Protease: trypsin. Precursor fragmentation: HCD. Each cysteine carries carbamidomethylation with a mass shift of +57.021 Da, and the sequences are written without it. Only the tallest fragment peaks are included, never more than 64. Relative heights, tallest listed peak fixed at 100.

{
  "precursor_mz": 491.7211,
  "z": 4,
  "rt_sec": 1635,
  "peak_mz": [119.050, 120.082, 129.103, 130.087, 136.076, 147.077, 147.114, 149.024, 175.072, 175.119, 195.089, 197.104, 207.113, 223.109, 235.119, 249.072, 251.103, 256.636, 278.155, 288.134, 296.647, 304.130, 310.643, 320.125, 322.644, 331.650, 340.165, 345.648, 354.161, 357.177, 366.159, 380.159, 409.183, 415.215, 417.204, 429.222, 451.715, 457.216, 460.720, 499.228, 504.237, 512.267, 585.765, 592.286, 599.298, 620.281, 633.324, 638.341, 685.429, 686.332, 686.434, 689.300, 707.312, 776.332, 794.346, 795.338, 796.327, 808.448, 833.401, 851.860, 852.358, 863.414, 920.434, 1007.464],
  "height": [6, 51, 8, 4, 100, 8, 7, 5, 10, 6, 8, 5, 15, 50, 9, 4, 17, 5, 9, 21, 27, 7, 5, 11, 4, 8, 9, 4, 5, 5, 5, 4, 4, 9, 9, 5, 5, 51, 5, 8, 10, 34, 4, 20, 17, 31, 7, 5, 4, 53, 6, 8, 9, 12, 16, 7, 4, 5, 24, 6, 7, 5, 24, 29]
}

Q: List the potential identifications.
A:
  GRENYSSYSSFSSPHMK (prob. 0.99)

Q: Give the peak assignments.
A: immonium F = 120.082, y1-H2O = 129.103, y1-NH3 = 130.087, immonium Y = 136.076, internal-SS-CO = 147.077, y1 = 147.114, internal-SS = 175.072, b2-NH3 = 197.104, internal-YS-CO = 223.109, internal-PH = 235.119, internal-YS = 251.103, y4++ = 256.636, y2 = 278.155, b5++ = 310.643, b6-NH3++ = 345.648, b6++ = 354.161, internal-PHM = 366.159, internal-SSPH = 409.183, y3 = 415.215, y7++ = 417.204, a4 = 429.222, y8-H2O++ = 451.715, b4 = 457.216, y8++ = 460.720, y9++ = 504.237, y4 = 512.267, y10++ = 585.765, a5 = 592.286, y5 = 599.298, b5 = 620.281, y6 = 686.332, b6-H2O = 689.300, b6 = 707.312, b7-H2O = 776.332, b7 = 794.346, y7 = 833.401, y8 = 920.434, y9 = 1007.464